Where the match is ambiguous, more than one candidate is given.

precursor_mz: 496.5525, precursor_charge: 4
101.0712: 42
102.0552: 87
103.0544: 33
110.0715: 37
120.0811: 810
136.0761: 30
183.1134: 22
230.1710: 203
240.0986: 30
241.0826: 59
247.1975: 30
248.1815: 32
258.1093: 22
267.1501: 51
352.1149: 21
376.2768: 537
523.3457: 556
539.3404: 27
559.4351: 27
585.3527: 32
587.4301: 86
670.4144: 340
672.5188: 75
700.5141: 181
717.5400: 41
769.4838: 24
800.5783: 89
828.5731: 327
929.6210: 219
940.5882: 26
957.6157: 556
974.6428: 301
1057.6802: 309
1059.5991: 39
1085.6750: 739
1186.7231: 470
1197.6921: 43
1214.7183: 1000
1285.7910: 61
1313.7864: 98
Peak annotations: y1 376.2768; y2 523.3457; y3 670.4144; y4 769.4838; b1 587.4301; b2 700.5141; b3 828.5731; b4 957.6157; b5 1085.6750; b6 1214.7183; b7 1313.7864; b4-NH3 940.5882; b6-NH3 1197.6921; a1 559.4351; a2 672.5188; a3 800.5783; a4 929.6210; a5 1057.6802; a6 1186.7231; a7 1285.7910; internal QE-H2O 240.0986; internal QE 258.1093; immonium Q 101.0712; immonium E 102.0552; immonium F 120.0811; cleaved tag 230.1710
Putative peptide: [TMT6plex]-K[TMT6plex]LQEQEVFFK[TMT6plex] (high)
PTMs: a TMT 6/10/11-plex tag on the N-terminus, a TMT 6/10/11-plex tag on K1 and a TMT 6/10/11-plex tag on K10
Molecular formula: C85[13C]12H154N17[15N]3O23
Calculated mass: 1982.1809 Da
Precursor error: -0.0 ppm
Bonds covered: 9 of 9
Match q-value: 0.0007
Neutral mass: 1982.181 Da
Order not fixed by the main ion series: none

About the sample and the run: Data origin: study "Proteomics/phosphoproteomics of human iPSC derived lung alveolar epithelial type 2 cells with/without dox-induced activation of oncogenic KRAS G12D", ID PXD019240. Source organism: Homo sapiens. Experimental condition: strain: iPSC line with NKX2-1 GFP and SFTPC tdTomato reporters; material: iPSC-derived alveolar epithelial type 2 cells; genotype: doxycycline-inducible KRAS G12D in AAVS1; extract: whole proteome; tmt mix: doxycycline vs vehicle. For digestion, trypsin was used. Spectra were acquired on Q Exactive HF-X. Charge deconvolution was applied to those fragments whose charge was readable.